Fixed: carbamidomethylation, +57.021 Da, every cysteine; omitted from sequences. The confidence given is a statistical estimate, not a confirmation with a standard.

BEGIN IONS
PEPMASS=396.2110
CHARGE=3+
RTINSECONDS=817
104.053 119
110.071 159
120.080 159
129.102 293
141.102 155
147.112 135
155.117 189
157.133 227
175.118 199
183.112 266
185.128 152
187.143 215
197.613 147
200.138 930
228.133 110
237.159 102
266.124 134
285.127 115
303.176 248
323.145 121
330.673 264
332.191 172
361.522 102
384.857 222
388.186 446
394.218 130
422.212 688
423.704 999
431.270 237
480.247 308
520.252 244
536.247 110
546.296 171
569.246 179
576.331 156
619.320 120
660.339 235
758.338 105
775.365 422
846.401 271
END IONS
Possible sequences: {"NLLADNDKQR": "99%"}
Mods: none; Error: +0.8 ppm; Share of listed intensity explained: 55%; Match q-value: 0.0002
Peaks accounted for:
* 175.118 = y1
* 303.176 = y2
* 431.270 = y3
* 546.296 = y4
* 660.339 = y5
* 330.673 = y5 2+
* 775.365 = y6
* 388.186 = y6 2+
* 846.401 = y7
* 423.704 = y7 2+
* 480.247 = y8 2+
* 228.133 = b2
* 758.338 = y6-NH3
* 200.138 = a2
* 157.133 = int LA-CO
* 185.128 = int LA

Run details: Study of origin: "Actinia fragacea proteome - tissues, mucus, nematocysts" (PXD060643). Material from Actinia fragacea was analysed. Sample details: extract: SDT buffer protein extract, trypsin digest. Proteolysis: trypsin. Source instrument: Q Exactive HF.